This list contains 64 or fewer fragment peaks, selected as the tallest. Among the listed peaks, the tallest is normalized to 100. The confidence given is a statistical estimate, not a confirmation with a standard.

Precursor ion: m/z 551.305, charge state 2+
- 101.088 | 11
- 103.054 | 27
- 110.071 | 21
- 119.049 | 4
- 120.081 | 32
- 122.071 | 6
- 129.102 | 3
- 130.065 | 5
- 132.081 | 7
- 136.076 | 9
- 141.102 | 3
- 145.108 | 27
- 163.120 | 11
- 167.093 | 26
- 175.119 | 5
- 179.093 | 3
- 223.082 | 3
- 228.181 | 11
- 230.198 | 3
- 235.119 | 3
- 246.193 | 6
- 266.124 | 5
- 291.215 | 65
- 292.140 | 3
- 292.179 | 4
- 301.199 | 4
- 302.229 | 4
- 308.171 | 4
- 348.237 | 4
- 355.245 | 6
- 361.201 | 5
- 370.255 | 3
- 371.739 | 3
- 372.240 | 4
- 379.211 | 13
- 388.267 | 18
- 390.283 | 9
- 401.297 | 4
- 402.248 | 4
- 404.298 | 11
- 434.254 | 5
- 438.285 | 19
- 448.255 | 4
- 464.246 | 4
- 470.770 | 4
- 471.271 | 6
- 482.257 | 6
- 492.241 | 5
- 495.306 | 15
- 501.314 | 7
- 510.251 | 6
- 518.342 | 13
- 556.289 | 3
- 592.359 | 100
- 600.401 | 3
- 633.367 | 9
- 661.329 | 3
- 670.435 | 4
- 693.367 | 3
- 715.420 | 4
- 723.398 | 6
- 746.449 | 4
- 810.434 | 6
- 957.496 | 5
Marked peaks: 291.22 = y1; 438.29 = y2; 495.31 = y3; 592.36 = y4; 723.40 = y5; 810.43 = y6; 292.18 = b1; 379.21 = b2; 510.25 = b3; 361.20 = b2-H2O; 492.24 = b3-H2O; 482.26 = a3; 120.08 = imm F; 145.11 = tag ion
Putative peptide: (+144.10)-FSMPGFK(+144.10), probability 0.99
Modifications: an iTRAQ 4-plex tag on the N-terminus and an iTRAQ 4-plex tag on K7
Molecular formula: C47[13C]6H80N10[15N]2O11S
Theoretical neutral mass: 1100.5932 Da
Intensity explained: 49%
Cleavages seen: 6 of 6
Source protein: Neuroblast differentiation-associated protein AHNAK (AHNAK, Q09666)
Precursor neutral mass: 1100.595 Da
Residues whose order the peaks leave open: none

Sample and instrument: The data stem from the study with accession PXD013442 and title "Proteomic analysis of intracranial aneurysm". The sample comes from Homo sapiens. Recorded for this sample: material: brain vessel tissue; groups in itraq mix: control and three intracranial aneurysm subgroups (pooled). The proteins had been digested by trypsin. The instrument in this experiment was LTQ Orbitrap; ions were fragmented by HCD.